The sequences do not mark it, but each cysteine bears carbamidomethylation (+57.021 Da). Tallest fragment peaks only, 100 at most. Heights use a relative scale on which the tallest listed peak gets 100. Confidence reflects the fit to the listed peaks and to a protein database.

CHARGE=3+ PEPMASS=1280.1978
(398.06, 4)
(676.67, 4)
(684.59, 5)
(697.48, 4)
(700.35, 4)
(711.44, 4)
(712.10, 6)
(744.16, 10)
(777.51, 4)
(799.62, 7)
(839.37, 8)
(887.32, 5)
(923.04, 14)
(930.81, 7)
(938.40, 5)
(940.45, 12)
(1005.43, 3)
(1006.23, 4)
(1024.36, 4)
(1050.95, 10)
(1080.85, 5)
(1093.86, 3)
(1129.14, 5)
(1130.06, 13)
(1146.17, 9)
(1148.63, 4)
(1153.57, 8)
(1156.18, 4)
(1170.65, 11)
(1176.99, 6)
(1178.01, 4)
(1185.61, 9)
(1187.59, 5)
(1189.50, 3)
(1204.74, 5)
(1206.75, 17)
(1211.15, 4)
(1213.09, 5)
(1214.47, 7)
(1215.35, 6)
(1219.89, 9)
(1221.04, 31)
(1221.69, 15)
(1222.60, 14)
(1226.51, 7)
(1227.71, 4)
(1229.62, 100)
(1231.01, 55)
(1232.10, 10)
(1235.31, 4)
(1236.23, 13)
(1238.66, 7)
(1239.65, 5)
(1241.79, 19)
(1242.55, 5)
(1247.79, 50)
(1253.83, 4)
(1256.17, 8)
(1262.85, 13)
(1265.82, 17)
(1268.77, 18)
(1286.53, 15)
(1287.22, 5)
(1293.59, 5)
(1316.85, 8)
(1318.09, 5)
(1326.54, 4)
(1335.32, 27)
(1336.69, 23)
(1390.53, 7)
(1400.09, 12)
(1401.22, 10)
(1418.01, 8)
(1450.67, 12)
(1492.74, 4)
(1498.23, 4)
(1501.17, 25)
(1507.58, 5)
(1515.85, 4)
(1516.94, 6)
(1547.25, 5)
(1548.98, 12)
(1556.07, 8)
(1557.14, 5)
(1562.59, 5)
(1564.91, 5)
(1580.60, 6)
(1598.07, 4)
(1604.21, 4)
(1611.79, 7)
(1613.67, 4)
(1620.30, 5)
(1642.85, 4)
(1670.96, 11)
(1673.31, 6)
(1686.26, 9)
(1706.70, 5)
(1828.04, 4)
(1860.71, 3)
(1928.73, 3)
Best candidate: [Gln->pyro-Glu]-QADVADQQTTELPAENGETENQS[Phospho]PASEEEKEAKSD (unlikely); alternatively [Gln->pyro-Glu]-QADVADQQTTELPAENGETENQSPASEEEKEAKS[Phospho]D (unlikely); alternatively [Gln->pyro-Glu]-QADVADQQTTELPAENGETENQSPAS[Phospho]EEEKEAKSD (unlikely)
Positional isomers that this scan does not fully resolve.
From protein: Non-histone chromosomal protein HMG-14 (Hmgn1, P18608)
Location: 62-96
Neutral mass: 3837.572 Da
Assigned peaks, assuming the first:
ion	m/z
b7+	711.44
y13++	744.16
b8+	839.37
b9+	940.45
y20++	1130.06
b11-NH3+	1153.57
b11+	1170.65
y21-H2O++	1185.61
y33+++	1219.89
y22-H2O++	1221.04
y23-H3PO4++ or y22++	1229.62
b34+++	1236.23
precursor-H3PO4+++	1247.79
y24-H3PO4++	1286.53
y24++	1335.32
y28-H3PO4++	1515.85
y28++	1564.91
y30++	1686.26

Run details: The material is from Mus musculus. Sample conditions: material: heart; extract: phosphopeptide enrichment (Fe-IMAC); method: LTQ Orbitrap Velos, CID ion trap MS/MS. Enzyme: trypsin. Fragmentation: CID. Fragment masses are of low resolution, good to about 0.5 m/z.